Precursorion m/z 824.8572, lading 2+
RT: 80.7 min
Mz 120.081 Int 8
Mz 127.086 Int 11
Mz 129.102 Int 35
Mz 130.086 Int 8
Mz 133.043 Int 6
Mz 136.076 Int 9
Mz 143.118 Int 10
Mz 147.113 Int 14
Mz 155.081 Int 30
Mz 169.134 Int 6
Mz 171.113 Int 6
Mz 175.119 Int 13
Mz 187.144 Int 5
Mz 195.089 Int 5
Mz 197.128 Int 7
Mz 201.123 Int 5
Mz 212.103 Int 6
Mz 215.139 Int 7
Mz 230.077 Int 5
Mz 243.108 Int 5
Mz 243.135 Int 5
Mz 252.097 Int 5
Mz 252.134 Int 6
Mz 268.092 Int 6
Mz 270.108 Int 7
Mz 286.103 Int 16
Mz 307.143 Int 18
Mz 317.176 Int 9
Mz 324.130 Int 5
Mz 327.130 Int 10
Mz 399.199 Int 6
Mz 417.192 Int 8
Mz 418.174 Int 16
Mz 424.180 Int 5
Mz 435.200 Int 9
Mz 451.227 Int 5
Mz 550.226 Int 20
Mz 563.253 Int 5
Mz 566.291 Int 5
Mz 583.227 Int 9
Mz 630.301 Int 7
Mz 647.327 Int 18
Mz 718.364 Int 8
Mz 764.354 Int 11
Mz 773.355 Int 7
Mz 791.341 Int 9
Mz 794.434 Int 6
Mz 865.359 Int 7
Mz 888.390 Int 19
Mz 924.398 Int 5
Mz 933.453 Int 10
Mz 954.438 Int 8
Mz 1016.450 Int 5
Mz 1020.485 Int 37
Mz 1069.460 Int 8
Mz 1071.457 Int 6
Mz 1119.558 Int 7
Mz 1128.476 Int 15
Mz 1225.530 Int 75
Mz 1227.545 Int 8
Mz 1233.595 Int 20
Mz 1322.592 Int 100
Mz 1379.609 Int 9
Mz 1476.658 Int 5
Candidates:
1. GDPGPPGFC(cam)TIDQC(cam)K (99%)
Formula: C69H105N19O24S2
Calculated monoisotopic mass: 1647.7021 Da
Mass error: -1.4 ppm
Neutral mass: 1647.700 Da
Residues the ladder does not order: G1-D2, T10-I11
Matched peaks:
Mz 120.081 Int 8 (F immonium)
Mz 127.086 Int 11 (int PG-CO)
Mz 129.102 Int 35 (y1-H2O)
Mz 130.086 Int 8 (y1-NH3)
Mz 133.043 Int 6 (C(cam) immonium)
Mz 136.076 Int 9 (unknown)
Mz 143.118 Int 10 (unknown)
Mz 147.113 Int 14 (y1)
Mz 155.081 Int 30 (int PG)
Mz 169.134 Int 6 (unknown)
Mz 171.113 Int 6 (unknown)
Mz 175.119 Int 13 (unknown)
Mz 187.144 Int 5 (int TI-CO)
Mz 195.089 Int 5 (unknown)
Mz 197.128 Int 7 (int TI-H2O)
Mz 201.123 Int 5 (unknown)
Mz 212.103 Int 6 (unknown)
Mz 215.139 Int 7 (int TI)
Mz 230.077 Int 5 (unknown)
Mz 243.108 Int 5 (unknown)
Mz 243.135 Int 5 (unknown)
Mz 252.097 Int 5 (b3-H2O)
Mz 252.134 Int 6 (int PGP)
Mz 268.092 Int 6 (unknown)
Mz 270.108 Int 7 (b3)
Mz 286.103 Int 16 (unknown)
Mz 307.143 Int 18 (y2)
Mz 317.176 Int 9 (unknown)
Mz 324.130 Int 5 (unknown)
Mz 327.130 Int 10 (b4)
Mz 399.199 Int 6 (int PPGF)
Mz 417.192 Int 8 (y3-H2O)
Mz 418.174 Int 16 (y3-NH3)
Mz 424.180 Int 5 (b5)
Mz 435.200 Int 9 (y3)
Mz 451.227 Int 5 (unknown)
Mz 550.226 Int 20 (y4)
Mz 563.253 Int 5 (unknown)
Mz 566.291 Int 5 (unknown)
Mz 583.227 Int 9 (unknown)
Mz 630.301 Int 7 (unknown)
Mz 647.327 Int 18 (unknown)
Mz 718.364 Int 8 (unknown)
Mz 764.354 Int 11 (y6)
Mz 773.355 Int 7 (unknown)
Mz 791.341 Int 9 (unknown)
Mz 794.434 Int 6 (unknown)
Mz 865.359 Int 7 (unknown)
Mz 888.390 Int 19 (unknown)
Mz 924.398 Int 5 (y7)
Mz 933.453 Int 10 (unknown)
Mz 954.438 Int 8 (unknown)
Mz 1016.450 Int 5 (unknown)
Mz 1020.485 Int 37 (unknown)
Mz 1069.460 Int 8 (unknown)
Mz 1071.457 Int 6 (y8)
Mz 1119.558 Int 7 (unknown)
Mz 1128.476 Int 15 (y9)
Mz 1225.530 Int 75 (y10)
Mz 1227.545 Int 8 (unknown)
Mz 1233.595 Int 20 (unknown)
Mz 1322.592 Int 100 (y11)
Mz 1379.609 Int 9 (y12)
Mz 1476.658 Int 5 (y13)

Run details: Source species: Schistosoma mansoni. Recorded for this sample: material: male posterior third (back end); time: adult, 45 days after mouse infection; sex: male. The proteins were cleaved with trypsin.